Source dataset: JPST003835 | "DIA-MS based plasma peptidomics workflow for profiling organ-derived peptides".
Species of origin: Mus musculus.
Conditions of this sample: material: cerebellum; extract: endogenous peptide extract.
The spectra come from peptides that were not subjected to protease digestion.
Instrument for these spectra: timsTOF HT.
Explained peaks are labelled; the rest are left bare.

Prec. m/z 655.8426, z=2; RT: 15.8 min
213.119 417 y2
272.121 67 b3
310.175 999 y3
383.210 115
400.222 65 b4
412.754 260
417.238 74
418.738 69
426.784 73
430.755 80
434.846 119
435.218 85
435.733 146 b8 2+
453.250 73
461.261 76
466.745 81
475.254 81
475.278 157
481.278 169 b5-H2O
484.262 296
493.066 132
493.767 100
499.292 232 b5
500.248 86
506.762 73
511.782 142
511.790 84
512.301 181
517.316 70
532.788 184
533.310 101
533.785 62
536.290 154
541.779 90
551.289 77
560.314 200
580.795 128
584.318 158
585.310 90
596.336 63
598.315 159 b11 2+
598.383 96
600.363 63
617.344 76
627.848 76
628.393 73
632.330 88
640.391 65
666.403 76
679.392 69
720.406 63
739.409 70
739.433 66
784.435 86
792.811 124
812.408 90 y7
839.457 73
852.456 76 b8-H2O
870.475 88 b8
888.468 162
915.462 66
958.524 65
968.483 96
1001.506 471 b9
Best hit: [Acetyl]-AASKVKQDMPPP
ID confidence: 99%
Mods: acetylation on the N-terminus; Monoisotopic mass: 1309.6700 Da; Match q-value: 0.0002; Protein match: NADH dehydrogenase [ubiquinone] 1 alpha subcomplex subunit 13 (Ndufa13, Q9ERS2); Observed mass: 1309.671 Da; Residues whose order the peaks leave open: A1-S3, K6-D8